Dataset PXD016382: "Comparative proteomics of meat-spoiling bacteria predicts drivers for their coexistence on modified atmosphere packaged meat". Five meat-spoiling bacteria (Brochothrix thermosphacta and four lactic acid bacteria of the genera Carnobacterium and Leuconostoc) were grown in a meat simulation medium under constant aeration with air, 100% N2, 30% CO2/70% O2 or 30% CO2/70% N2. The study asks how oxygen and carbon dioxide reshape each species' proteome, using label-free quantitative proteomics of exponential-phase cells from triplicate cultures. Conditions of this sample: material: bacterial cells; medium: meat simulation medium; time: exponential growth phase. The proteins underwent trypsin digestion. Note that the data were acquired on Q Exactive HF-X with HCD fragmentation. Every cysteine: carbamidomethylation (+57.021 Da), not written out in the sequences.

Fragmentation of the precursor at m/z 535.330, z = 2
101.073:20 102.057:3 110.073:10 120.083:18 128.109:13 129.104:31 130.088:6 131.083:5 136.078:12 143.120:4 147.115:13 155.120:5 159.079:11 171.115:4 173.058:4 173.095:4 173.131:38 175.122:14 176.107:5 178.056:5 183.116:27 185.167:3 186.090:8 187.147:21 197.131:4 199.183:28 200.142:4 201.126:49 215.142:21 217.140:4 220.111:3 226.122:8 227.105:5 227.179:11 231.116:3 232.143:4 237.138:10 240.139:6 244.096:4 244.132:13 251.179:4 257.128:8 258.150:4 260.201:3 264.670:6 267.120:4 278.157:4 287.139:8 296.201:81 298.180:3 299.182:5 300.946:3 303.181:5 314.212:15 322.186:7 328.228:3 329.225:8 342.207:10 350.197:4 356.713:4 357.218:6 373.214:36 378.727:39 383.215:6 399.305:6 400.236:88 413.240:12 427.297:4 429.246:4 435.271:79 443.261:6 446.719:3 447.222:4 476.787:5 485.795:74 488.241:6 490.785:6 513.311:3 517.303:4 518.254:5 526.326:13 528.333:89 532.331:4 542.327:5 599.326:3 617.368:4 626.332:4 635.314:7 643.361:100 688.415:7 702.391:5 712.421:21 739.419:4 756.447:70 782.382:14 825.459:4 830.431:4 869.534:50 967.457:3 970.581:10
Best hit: VTLLDKPAGR
ID confidence: 0.99
Other candidates: nothing close
Modified residues: none; Formula: C47H84N14O14; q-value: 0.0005; Neutral mass: 1068.645 Da; Cleavage: one end was not made by the enzyme; Stretches of unproven order: none
Explained peaks: 643.361 is y6 | 528.333 is y5 | 400.236 is y4 | 296.201 is b3-H2O | 435.271 is y8++ | 485.795 is y9++ | 756.447 is y7 | 869.534 is y8 | 201.126 is b2 | 378.727 is y7++ | 173.131 is a2 | 199.183 is LL-CO internal | 183.116 is b2-H2O | 187.147 is TL-CO internal | 215.142 is TL internal | 314.212 is b3 | 175.122 is y1 | 244.132 is DK internal | 526.326 is prec-H2O++ | 227.179 is LL internal | 970.581 is y9 | 342.207 is LLD internal | 226.122 is PAG internal | 322.186 is y6++ | 264.670 is y5++ | 399.305 is a4 | 357.218 is LDK internal | 476.787 is y9-H2O++ | 542.327 is b5 | 303.181 is y3 | 427.297 is b4 | 197.131 is TL-H2O internal | 626.332 is y6-NH3 | 232.143 is y2 | 739.419 is y7-NH3 | 328.228 is TLL internal